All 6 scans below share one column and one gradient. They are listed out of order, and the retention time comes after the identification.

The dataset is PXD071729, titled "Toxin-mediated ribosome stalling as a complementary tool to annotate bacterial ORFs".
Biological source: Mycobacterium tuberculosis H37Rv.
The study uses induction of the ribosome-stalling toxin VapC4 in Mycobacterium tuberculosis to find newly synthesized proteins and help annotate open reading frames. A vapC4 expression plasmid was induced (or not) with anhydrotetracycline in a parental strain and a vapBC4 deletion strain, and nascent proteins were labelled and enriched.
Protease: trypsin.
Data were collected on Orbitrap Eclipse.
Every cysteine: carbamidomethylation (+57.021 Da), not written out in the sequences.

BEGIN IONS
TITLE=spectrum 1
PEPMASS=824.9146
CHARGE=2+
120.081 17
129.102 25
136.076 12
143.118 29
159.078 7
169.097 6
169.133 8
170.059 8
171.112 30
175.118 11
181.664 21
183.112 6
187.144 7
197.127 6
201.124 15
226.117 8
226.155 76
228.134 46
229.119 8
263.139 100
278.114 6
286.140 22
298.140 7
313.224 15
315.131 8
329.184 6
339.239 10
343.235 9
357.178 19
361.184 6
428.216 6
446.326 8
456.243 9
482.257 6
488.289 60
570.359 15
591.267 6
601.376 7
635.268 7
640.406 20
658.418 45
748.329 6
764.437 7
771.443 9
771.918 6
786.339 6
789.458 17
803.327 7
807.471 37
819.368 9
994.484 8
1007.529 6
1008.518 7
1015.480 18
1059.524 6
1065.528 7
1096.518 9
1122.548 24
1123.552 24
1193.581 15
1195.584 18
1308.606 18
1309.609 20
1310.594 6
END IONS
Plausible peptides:
1. VAGLDAGADDYLPKPF (prob. 99%)
Fragment assignments: y_2 at 263.139, y_4 at 488.289, y_5 at 601.376, y_6 at 764.437, y_8 at 994.484, y_9 at 1065.528, y_10 at 1122.548, y_11 at 1193.581, y_12 at 1308.606, b_2 at 171.112, b_3 at 228.134, b_5 at 456.243, a_2 at 143.118, int(GLD) at 286.140, int(DAGA) at 315.131, int(LPK) at 339.239, int(AGLD) at 357.178, immonium F at 120.081, immonium Y at 136.076, y_10 13C at 1123.552, y_12 13C at 1309.609
Recorded at 99.7 min

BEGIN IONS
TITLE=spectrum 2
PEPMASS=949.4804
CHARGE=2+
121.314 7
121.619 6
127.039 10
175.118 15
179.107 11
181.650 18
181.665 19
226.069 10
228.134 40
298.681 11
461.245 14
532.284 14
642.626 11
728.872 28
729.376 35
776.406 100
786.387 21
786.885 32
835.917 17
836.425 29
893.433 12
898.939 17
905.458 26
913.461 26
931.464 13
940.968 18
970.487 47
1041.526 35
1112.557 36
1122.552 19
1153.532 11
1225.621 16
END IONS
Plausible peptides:
1. LNVN[Deamidated]GSSLAAGHPFAATGGR (prob. 95%)
Fragment assignments: y_1 at 175.118, y_5 at 461.245, y_6 at 532.284, y_8 at 776.406, y_9 at 913.461, y_10 at 970.487, y_11 at 1041.526, y_12 at 1112.557, y_16++ at 728.872, y_18++ at 835.917, b_2 at 228.134, b_8 at 786.387, b_12 at 1122.552, p-NH3++ at 940.968, y_16++ 13C at 729.376, y_18++ 13C at 836.425
Recorded at 70.3 min

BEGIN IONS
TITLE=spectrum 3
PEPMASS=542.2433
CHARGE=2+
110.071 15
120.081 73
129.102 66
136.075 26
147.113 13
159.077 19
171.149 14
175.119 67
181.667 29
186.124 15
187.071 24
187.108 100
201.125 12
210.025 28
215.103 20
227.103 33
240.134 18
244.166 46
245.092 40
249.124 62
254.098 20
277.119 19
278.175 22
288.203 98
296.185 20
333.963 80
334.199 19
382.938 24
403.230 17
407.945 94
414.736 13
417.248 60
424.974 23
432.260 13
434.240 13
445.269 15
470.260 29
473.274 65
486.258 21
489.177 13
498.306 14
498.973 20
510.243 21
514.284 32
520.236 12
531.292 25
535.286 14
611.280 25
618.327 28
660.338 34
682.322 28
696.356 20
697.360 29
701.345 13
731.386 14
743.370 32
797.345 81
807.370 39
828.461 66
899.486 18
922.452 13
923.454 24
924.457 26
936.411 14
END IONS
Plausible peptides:
1. FEM[Oxidation]EQN[Deamidated]LR (prob. 99%)
Fragment assignments: y_1 at 175.119, y_2 at 288.203, y_3 at 403.230, y_4 at 531.292, y_5 at 660.338, y_6 at 807.370, y_7 at 936.411, b_2 at 277.119, y_6-CH4SO at 743.370, a_2 at 249.124, p-CH4SO++ at 510.243, immonium F at 120.081
Recorded at 39.8 min

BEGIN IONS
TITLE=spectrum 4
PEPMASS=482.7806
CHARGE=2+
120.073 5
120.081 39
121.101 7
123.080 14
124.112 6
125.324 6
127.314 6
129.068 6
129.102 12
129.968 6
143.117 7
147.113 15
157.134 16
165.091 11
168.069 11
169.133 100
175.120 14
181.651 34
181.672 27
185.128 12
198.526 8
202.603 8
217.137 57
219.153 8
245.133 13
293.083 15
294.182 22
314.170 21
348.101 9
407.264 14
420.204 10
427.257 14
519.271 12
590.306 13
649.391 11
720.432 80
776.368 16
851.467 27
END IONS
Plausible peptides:
1. LMALELFK (prob. 99%)
Fragment assignments: y_1 at 147.113, y_2 at 294.182, y_3 at 407.264, y_5 at 649.391, y_6 at 720.432, y_7 at 851.467, b_2 at 245.133, y_1-H2O at 129.102, y_4-NH3 at 519.271, a_2 at 217.137, int(AL-CO) at 157.134, int(AL) at 185.128, int(ALE) at 314.170, int(ALEL) at 427.257, immonium F at 120.081
Recorded at 101.5 min

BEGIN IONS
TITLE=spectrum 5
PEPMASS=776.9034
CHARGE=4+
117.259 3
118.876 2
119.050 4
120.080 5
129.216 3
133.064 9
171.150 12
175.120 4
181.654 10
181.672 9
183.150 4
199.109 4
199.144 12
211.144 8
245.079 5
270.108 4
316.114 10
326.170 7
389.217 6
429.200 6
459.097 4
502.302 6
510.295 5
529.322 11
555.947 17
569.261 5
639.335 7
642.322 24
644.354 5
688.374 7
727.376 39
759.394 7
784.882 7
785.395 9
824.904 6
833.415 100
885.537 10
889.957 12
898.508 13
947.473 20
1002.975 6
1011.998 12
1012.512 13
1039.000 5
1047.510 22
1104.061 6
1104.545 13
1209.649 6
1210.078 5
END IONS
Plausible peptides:
1. VVW[Trp->Kynurenin]LADPLIAEDLPDGLPEALNDDTRPR (prob. 90%)
Fragment assignments: y_1 at 175.120, y_4 at 529.322, y_5 at 644.354, y_11++ at 642.322, y_13++ at 727.376, y_14++ at 784.882, y_15++ at 833.415, y_15+++ at 555.947, y_16++ at 889.957, y_17++ at 947.473, y_18++ at 1011.998, y_19++ at 1047.510, y_20++ at 1104.061, b_2 at 199.144, b_3 at 389.217, b_4 at 502.302, b_6 at 688.374, b_8 at 898.508, y_15-NH3++ at 824.904, y_19-NH3++ at 1039.000, a_2 at 171.150, int(PL-CO) at 183.150, int(PL) at 211.144, int(ED) at 245.079, int(PDG) at 270.108, int(AED) at 316.114, int(DPL) at 326.170, int(IAED) at 429.200, int(PLIAED) at 639.335
Recorded at 113.6 min

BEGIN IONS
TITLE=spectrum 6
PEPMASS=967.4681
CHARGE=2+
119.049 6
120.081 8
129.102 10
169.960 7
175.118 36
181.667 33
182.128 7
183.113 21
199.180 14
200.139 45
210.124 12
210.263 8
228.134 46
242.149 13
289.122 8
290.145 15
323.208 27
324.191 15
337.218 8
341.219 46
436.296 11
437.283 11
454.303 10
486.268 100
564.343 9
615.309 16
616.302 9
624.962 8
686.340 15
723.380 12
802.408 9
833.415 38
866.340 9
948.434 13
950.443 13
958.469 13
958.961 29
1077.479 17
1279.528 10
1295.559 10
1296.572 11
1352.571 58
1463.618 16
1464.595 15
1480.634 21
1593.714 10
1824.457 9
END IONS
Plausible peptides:
1. QVLLQGW[Dioxidation]EDFAEPVDR (prob. 90%)
Fragment assignments: y_1 at 175.118, y_2 at 290.145, y_4 at 486.268, y_5 at 615.309, y_6 at 686.340, y_7 at 833.415, y_8 at 948.434, y_9 at 1077.479, y_10 at 1295.559, y_11 at 1352.571, y_12 at 1480.634, y_13 at 1593.714, b_2 at 228.134, b_3 at 341.219, b_4 at 454.303, y_12-NH3 at 1463.618, b_2-H2O at 210.124, b_3-H2O at 323.208, b_3-NH3 at 324.191, b_4-H2O at 436.296, b_4-NH3 at 437.283, b_5-H2O at 564.343, a_2 at 200.139, p-H2O++ at 958.469, p-NH3++ at 958.961, int(LQ) at 242.149, immonium F at 120.081, y_10 13C at 1296.572
Recorded at 97.6 min